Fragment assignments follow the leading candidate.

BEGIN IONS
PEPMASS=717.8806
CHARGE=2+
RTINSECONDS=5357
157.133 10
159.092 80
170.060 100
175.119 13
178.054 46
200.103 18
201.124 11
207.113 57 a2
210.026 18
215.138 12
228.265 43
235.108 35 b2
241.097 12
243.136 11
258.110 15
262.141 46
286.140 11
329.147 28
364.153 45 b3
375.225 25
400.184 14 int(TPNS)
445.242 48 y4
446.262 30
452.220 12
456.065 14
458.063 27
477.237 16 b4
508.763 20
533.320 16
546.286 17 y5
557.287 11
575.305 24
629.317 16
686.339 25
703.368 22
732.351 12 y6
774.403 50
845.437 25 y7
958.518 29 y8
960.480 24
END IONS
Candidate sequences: {"SFEILLE(+57.02)TPNSK": 0.90}
PTMs: carbamidomethylation on E7 | Error: +4.5 ppm | Bonds covered: 7 of 11 | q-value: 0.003

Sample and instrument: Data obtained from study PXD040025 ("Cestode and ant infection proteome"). The sample is from Temnothorax nylanderi. Haemolymph in ammonium bicarbonate, reduced (DTT), alkylated (iodoacetamide), LysC/trypsin digested, C18 StageTip; nanoLC 50 cm C18, 90 min gradient, Orbitrap Exploris 480 Top20 DDA with HCD. For digestion, trypsin was used. Frag. method: HCD.